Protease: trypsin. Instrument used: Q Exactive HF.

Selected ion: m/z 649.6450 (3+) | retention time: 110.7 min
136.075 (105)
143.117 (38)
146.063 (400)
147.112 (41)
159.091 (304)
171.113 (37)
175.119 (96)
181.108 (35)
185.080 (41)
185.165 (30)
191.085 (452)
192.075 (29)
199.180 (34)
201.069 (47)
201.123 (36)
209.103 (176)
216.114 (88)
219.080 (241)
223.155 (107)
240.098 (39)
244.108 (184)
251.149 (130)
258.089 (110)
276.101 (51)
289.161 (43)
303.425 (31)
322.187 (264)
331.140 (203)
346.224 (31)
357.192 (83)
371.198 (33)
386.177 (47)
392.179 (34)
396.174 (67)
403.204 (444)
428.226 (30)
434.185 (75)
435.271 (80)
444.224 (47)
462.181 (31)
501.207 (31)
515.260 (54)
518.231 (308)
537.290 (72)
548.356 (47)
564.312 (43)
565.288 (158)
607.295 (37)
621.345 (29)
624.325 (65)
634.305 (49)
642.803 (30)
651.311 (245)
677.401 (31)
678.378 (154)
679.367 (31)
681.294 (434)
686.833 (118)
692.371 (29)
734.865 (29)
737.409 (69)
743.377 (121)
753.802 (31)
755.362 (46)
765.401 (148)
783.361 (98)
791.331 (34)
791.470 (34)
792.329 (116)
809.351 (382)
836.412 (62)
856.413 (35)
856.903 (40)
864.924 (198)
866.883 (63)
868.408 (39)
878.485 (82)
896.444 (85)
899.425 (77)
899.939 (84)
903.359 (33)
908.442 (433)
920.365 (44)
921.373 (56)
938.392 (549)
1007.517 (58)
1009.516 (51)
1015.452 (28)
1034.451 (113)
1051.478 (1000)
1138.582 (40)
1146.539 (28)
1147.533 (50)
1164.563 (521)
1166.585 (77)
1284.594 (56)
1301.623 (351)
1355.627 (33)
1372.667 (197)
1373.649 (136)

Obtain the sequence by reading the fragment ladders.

From precursor m/z 649.6450 and charge 3+, the neutral mass comes to 1945.913 Da.

Starting from water plus a proton (19.018), the y series reads from the C-terminus:
y1 175.119: +156.101 = R
y2 289.161: +114.042 = N
y3 403.204: +114.043 = N
y4 518.231: +115.027 = D
y5 681.294: +163.063 = Y
y6 809.351: +128.057 = Q
y7 938.392: +129.041 = E
y8 1051.478: +113.086 = L/I
y9 1164.563: +113.085 = L/I
y10 1301.623: +137.060 = H
y11 1372.667: +71.044 = A
The whole peptide (MH+) lies 574.25 above the last y ion, matching a stretch of undetermined residues

The b series goes from the N-terminus, and its starting value is a proton (1.007):
b2 219.080: +218.073 = a gap (could be A + M(+15.99), or M + S, in either order)
b3 276.101: +57.021 = G
b4 462.181: +186.080 = W
b(n) 783.361: +321.180 = a stretch of undetermined residues
b(n) 896.444: +113.083 = L/I

b 462.181 plus y 1372.667 differs from the neutral mass plus two protons by 113.08 = L/I

Sequence with mass gaps: [218.073]GWLAHLLEQYDNNR. Leu and Ile weigh the same, so both are written L.

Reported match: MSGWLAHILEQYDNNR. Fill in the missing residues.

218.073 Da is MS, whose residues add up to 218.073.
The peptide's calculated mass is 1945.910 Da.

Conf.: 99%
Annotation:
m/z 175.119: y1+
m/z 289.161: y2+
m/z 403.204: y3+
m/z 518.231: y4+
m/z 681.294: y5+
m/z 809.351: y6+
m/z 938.392: y7+
m/z 1051.478: y8+
m/z 1164.563: y9+
m/z 1301.623: y10+
m/z 651.311: y10++
m/z 1372.667: y11+
m/z 686.833: y11++
m/z 743.377: y12++
m/z 836.412: y13++
m/z 864.924: y14++
m/z 908.442: y15++
m/z 219.080: b2+
m/z 276.101: b3+
m/z 462.181: b4+
m/z 783.361: b7+
m/z 392.179: b7++
m/z 896.444: b8+
m/z 386.177: y3-NH3+
m/z 501.207: y4-NH3+
m/z 792.329: y6-NH3+
m/z 396.174: y6-H2O++
m/z 921.373: y7-NH3+
m/z 1034.451: y8-NH3+
m/z 1147.533: y9-NH3+
m/z 1284.594: y10-NH3+
m/z 642.803: y10-NH3++
m/z 1355.627: y11-NH3+
m/z 734.865: y12-NH3++
m/z 856.413: y14-NH3++
m/z 201.069: b2-H2O+
m/z 258.089: b3-H2O+
m/z 191.085: a2+
m/z 434.185: a4+
m/z 755.362: a7+
m/z 181.108: AH-CO internal
m/z 209.103: AH internal
m/z 216.114: GW-CO internal
m/z 223.155: HI-CO internal
m/z 244.108: GW internal
m/z 251.149: HI internal
m/z 322.187: LAH internal
m/z 331.140: SGW internal
m/z 357.192: GWL internal
m/z 428.226: GWLA internal
m/z 435.271: LAHI internal
m/z 444.224: SGWL internal
m/z 136.075: immonium Y
m/z 159.091: immonium W